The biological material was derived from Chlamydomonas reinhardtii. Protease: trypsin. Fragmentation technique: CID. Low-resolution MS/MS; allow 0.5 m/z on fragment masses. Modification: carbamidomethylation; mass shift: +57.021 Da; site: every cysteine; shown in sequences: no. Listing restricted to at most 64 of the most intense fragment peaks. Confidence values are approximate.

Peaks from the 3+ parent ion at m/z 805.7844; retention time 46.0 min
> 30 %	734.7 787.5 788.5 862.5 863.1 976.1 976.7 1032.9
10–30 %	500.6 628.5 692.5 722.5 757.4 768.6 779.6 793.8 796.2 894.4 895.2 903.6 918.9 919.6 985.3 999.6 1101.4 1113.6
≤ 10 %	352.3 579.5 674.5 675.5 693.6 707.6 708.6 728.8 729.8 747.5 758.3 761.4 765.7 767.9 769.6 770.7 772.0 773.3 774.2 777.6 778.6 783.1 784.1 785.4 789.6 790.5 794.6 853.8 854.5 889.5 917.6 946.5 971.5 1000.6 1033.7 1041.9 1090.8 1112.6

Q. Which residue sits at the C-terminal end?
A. Arginine (R)

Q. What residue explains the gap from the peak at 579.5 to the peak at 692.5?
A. That is a gap of 113.0, so it matches leucine or isoleucine (L/I) (residue mass 113.1).

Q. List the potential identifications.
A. LTHLNIPLRPSESSLEPLTAAR, 0.99

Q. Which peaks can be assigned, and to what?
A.
734.7 → y20+++
1032.9 → y19++
862.5 → y16++
976.1 → y18++
692.5 → b6
628.5 → y6
918.9 → y17++
757.4 → y7 or y14++
999.6 → b18++
1101.4 → y20++
894.4 → b16++
579.5 → b5
352.3 → b3
693.6 → b6 isotope
675.5 → b6-NH3
674.5 → b6-H2O

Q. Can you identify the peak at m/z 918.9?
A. At m/z 918.9 the ion is y17++, which denotes the last 17 residues (IPLRPSESSLEPLTAAR), charge 2+.

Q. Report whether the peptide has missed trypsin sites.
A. Count: 0.

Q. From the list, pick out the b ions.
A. b3, b5, b6, b16 and b18.